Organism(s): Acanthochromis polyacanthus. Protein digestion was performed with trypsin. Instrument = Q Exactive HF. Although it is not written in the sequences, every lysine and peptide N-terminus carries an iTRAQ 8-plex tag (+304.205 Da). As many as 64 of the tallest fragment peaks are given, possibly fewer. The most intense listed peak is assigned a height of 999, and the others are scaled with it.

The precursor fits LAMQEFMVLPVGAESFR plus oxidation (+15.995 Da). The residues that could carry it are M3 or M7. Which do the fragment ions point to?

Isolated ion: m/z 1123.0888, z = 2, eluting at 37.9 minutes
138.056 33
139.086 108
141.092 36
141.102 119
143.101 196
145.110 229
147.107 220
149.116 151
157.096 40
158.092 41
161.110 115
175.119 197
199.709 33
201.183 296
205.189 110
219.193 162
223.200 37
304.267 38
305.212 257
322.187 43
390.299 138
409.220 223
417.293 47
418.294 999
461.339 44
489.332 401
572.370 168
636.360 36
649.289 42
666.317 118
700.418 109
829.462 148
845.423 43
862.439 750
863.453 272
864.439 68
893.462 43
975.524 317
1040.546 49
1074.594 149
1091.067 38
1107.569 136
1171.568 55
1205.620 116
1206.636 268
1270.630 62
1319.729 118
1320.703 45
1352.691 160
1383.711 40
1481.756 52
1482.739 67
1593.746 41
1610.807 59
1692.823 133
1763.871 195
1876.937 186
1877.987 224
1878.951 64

LAM[+15.9949]QEFMVLPVGAESFR, modified at M3. It is M3, and not M7, that fits y11+ at 1205.620, y12+ at 1352.691 and y13+ at 1481.756.

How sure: 0.99
Peak assignments: 418.29: b1+ | 862.44: y8+ | 489.33: b2+ | 975.52: y9+ | 1206.64: b8-CH4SO+ | 305.21: cleaved tag | 409.22: y3+ | 175.12: y1+ | 1763.87: y16-CH4SO+ | 572.37: b3-CH4SO+ | 1352.69: y12+ | 1074.59: y10+ | 390.30: a1+ | 1107.57: b7-CH4SO+ | 666.32: y6+ | 1319.73: b9-CH4SO+ | 1205.62: y11+ | 1270.63: b8+ | 1171.57: b7+ | 1481.76: y13+ | 1040.55: b6+ | 461.34: a2+ | 322.19: y2+ | 845.42: y8-NH3+ | 893.46: b5+ | 649.29: y6-NH3+ | 158.09: y1-NH3+ | 157.10: internal VG | 1383.71: b9+ | 636.36: b3+